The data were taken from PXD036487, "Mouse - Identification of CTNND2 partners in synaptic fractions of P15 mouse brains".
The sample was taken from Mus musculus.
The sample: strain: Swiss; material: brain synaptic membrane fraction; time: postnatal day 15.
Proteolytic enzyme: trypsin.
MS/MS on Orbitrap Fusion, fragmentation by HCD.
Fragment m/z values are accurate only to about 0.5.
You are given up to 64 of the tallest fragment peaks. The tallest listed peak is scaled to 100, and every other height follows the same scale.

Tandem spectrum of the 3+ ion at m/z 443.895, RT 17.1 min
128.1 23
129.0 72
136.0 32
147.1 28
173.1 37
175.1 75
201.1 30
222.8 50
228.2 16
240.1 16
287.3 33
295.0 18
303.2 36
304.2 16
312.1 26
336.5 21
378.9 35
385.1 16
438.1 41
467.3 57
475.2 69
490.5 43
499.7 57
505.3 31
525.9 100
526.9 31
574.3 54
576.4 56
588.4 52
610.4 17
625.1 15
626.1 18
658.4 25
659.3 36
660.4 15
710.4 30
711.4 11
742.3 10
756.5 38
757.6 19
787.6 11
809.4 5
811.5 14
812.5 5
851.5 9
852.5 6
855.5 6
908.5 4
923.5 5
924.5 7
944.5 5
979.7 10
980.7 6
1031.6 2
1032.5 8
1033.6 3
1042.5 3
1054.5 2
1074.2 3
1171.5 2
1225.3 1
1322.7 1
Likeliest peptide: KQEGMPALYHR
Confidence in the match: firm
Could also be: none
Mods: none | Elemental formula: C58H92N18O16S | Calculated mass: 1328.6659 Da | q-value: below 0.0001 | Taxon: Mus musculus | Order not fixed by the main ion series: K1-Q2, G4-M5
Peak labels:
y1+: 175.1
b2++: 129.0
y3+: 475.2
b5+: 574.3
y4+: 588.4
precursor-H2O+++: 438.1
y6+: 756.5
y5+: 659.3
y6++: 378.9
Imm-Y: 136.0
y2+: 312.1
b6++: 336.5
y6+ isotope: 757.6
y4++ or y2-NH3+: 295.0
b2-NH3+: 240.1
y5+ isotope: 660.4
b7+: 742.3
b8+: 855.5
y8+: 944.5